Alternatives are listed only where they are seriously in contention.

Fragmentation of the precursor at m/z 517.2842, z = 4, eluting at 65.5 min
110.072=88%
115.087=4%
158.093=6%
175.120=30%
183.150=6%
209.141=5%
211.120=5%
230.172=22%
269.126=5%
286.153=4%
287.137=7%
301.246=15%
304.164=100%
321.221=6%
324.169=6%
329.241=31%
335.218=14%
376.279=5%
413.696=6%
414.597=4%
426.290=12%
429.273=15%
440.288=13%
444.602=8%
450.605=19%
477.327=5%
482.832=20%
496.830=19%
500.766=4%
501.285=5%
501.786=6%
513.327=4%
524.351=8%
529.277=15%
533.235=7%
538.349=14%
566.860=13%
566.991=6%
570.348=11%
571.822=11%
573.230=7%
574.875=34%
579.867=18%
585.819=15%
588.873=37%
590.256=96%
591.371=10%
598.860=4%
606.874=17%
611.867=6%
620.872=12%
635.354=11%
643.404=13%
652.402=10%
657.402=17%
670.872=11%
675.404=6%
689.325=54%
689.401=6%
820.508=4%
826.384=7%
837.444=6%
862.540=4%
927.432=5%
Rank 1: [TMT6plex]-VPSRPLLM[Oxidation]THVGNDER
ID confidence: 0.99
PTMs: a TMT 6/10/11-plex tag on the N-terminus and oxidation on M8
Cleavages seen: 13 of 15
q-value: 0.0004
Organism: Desulfitobacterium hafniense
Order taken from the database: P5-L6, N13-D14
Interpreted peaks: 304.164 is y2, 590.256 is y5, 110.072 is H immonium, 689.325 is y6, 329.241 is b1, 175.120 is y1, 230.172 is whole tag, 496.830 is b7^2, 301.246 is a1, 335.218 is b4^2, 440.288 is b6^2, 620.872 is b9^2, 426.290 is b2, 570.348 is b8^2, 652.402 is b4-17, 826.384 is y7, 533.235 is y4, 573.230 is y5-17, 287.137 is y2-17, 611.867 is b9-18^2, 689.401 is b10^2, 158.093 is y1-17, 413.696 is y7^2, 927.432 is y8, 501.285 is precursor-64^4, 286.153 is y2-18, 513.327 is b3, 862.540 is b6-17

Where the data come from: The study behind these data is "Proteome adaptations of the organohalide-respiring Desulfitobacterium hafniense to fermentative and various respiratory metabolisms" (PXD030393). The sample comes from Desulfitobacterium hafniense DCB-2. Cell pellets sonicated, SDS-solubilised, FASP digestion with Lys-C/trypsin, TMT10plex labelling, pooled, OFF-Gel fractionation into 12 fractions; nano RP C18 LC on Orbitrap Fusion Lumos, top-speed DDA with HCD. Conditions of this sample: strain: DCB-2; material: cells; extract: OFF-Gel peptide fraction; fraction: 09. Digestion protease: trypsin. The fragmentation method was HCD, and the measurements were made on Orbitrap Fusion Lumos.